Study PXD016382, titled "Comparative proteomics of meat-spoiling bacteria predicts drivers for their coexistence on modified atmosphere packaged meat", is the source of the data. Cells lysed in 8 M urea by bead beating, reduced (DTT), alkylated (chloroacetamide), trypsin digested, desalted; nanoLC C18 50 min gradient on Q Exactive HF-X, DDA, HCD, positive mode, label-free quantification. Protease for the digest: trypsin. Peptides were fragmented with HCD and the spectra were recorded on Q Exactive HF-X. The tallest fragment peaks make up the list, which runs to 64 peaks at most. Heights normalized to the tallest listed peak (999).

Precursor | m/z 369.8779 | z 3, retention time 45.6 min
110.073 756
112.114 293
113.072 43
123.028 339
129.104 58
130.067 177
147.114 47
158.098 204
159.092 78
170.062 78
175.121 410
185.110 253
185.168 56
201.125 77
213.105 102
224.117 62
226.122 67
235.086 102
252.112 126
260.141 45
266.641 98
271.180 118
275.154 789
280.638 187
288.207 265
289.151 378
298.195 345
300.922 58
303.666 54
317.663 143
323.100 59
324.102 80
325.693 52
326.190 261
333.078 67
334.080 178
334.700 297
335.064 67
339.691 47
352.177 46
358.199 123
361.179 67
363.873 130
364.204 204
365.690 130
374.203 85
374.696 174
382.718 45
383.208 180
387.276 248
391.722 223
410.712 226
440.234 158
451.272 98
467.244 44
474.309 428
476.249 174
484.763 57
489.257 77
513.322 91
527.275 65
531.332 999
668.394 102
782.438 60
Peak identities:
y1	175.121
y2	288.207
y3	387.276
y4	474.309
y5	531.332
y6	668.394
y6^2+	334.700
y7	782.438
y7^2+	391.722
y8^2+	484.763
b2	326.190
b3	440.234
b4^2+	289.151
b5^2+	317.663
b6^2+	361.179
b7^2+	410.712
y2-NH3	271.180
y5-H2O	513.322
y6-H2O^2+	325.693
y7-H2O^2+	382.718
y7-NH3^2+	383.208
y8-NH3^2+	476.249
b4-NH3^2+	280.638
b6-H2O^2+	352.177
a1	112.114
a2	298.195
prec-H2O^3+	363.873
prec-NH3^3+	364.204
internal NH-CO	224.117
internal NH	252.112
imm. H	110.073
imm. W	159.092
Putative IDs: {"(+26)-LWNHGSVIR": "90%"}
Modified residues: an acetaldehyde adduct on the N-terminus
Explained intensity: 65%
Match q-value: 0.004
Species: Leuconostoc gelidum
Order taken from the database: none